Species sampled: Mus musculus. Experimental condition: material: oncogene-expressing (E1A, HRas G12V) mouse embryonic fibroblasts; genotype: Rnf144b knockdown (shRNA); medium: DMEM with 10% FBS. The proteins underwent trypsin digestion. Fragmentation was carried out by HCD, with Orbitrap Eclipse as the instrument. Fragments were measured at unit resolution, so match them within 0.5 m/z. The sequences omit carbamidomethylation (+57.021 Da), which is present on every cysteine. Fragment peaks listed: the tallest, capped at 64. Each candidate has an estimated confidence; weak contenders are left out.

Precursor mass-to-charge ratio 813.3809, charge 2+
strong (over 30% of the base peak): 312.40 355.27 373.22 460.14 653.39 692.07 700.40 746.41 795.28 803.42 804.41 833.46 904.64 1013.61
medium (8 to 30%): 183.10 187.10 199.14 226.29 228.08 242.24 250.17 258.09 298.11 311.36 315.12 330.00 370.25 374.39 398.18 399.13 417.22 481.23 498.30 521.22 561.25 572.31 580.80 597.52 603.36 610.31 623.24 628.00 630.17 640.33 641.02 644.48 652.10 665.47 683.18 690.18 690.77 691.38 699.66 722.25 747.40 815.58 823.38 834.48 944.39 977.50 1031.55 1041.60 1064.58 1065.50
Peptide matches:
1. [Gln->pyro-Glu]-QQDETHTLESWLR | confident, 99%
PTMs: cyclisation to pyroglutamate on the N-terminus
Chemical formula: C70H104N20O25
Monoisotopic mass: 1624.7481 Da
Mass error: -0.6 ppm
Intensity explained: 20%
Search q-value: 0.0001
Protein: Testis-expressed protein 10 (Tex10, Q3URQ0)
Protein's organism: Mus musculus
Neutral mass: 1624.747 Da
Residues the ladder does not order: Q1-D3, E4-T5, L8-E9, S10-R13
Annotated peaks: 355.27 [b3]; 561.25 [y4]; 722.25 [b6]; 803.42 [y6]; 804.41 [parent-18^2]; 823.38 [b7]; 904.64 [y7]; 1041.60 [y8]; 1065.50 [b9]